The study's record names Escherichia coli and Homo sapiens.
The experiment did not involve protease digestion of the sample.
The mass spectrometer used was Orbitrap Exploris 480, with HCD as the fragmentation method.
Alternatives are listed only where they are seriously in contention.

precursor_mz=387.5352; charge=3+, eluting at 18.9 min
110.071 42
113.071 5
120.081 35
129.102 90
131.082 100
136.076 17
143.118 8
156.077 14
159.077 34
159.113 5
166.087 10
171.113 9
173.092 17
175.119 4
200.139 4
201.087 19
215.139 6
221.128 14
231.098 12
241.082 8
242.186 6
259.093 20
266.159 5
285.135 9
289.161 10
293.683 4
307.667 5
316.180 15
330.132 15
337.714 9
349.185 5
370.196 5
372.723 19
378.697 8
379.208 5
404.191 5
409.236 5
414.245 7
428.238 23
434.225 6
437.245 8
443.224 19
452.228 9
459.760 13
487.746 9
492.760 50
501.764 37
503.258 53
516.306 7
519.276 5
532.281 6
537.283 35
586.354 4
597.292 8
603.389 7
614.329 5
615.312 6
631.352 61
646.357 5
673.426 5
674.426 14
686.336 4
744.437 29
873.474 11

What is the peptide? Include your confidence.
SAEEIKDNRV - very high

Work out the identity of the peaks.
131.082 a2
631.352 y5
503.258 y4
492.760 y8-H2O++
501.764 y8++
537.283 y9++
159.077 b2
744.437 y6
428.238 y7-H2O++
259.093 int EE
372.723 y6++
201.087 int AE
173.092 int AE-CO
330.132 int AEE
316.180 y5++
231.098 int EE-CO
873.474 y7
241.082 int EE-H2O
437.245 y7++
242.186 int IK
614.329 y5-NH3
307.667 y5-NH3++

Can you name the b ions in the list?
b2.

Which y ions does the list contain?
y4, y5, y6, y7, y8 and y9.

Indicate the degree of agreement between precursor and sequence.
Expected m/z 387.5350; deviation +0.4 ppm.